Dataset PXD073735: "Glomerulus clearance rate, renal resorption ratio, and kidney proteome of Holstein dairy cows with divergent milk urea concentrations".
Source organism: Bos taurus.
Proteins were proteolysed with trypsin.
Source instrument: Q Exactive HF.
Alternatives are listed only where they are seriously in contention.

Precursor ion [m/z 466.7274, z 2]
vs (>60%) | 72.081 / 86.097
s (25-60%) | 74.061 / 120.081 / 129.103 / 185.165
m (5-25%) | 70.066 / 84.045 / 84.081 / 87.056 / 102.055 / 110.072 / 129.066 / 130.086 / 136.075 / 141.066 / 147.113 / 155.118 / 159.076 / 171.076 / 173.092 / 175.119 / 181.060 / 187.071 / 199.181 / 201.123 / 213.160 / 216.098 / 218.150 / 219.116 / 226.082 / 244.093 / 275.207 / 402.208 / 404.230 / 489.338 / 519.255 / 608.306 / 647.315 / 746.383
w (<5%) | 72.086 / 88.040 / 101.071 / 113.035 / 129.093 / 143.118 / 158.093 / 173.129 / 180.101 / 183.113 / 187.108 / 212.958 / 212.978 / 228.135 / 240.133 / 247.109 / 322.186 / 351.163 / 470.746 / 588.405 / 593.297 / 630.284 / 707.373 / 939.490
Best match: ADVQDWAK
Assignment confidence: confident
Also possible: none found
PTMs: none; Calculated monoisotopic mass: 931.4399 Da; Mass error: +0.3 ppm; Matched intensity: 40%; Bond coverage: 6 of 7
Ions assigned: imm V 72.08, imm Q-NH3 84.05, imm K-NH3 84.08, imm D 88.04, imm Q 101.07, y1-H2O 129.10, y1-NH3 130.09, y1 147.11, a2 159.08, b2 187.07, y2-NH3 201.12, y2 218.15, y3 404.23, y4 519.26, y5-NH3 630.28, y5 647.32, y6 746.38